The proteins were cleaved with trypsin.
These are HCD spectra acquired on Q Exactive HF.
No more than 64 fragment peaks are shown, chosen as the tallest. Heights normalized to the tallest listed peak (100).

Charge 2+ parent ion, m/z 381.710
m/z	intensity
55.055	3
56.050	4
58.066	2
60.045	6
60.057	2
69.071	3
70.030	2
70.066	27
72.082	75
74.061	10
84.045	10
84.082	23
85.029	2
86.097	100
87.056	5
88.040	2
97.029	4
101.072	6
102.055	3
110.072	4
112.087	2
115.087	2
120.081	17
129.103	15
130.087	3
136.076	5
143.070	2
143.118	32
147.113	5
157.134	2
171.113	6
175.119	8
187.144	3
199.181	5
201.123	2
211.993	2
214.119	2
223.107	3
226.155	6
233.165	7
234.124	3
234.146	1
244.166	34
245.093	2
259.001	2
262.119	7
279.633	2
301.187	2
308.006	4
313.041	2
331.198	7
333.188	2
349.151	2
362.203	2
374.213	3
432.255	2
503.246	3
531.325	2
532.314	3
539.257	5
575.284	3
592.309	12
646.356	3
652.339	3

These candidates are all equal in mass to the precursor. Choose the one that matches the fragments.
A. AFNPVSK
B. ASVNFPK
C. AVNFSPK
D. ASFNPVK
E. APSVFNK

Selected: C, AVNFSPK.

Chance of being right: 0.95
Marked peaks:
- immonium S, 60.05
- immonium P, 70.07
- immonium V, 72.08
- immonium K-NH3, 84.08
- immonium N, 87.06
- immonium F, 120.08
- y1-H2O, 129.10
- y1-NH3, 130.09
- a2, 143.12
- y1, 147.11
- b2, 171.11
- internal VN, 214.12
- y2-H2O, 226.16
- internal NF-CO, 234.12
- y2, 244.17
- internal NF, 262.12
- y3, 331.20
- internal NFS, 349.15
- y5-NH3, 575.28
- y5, 592.31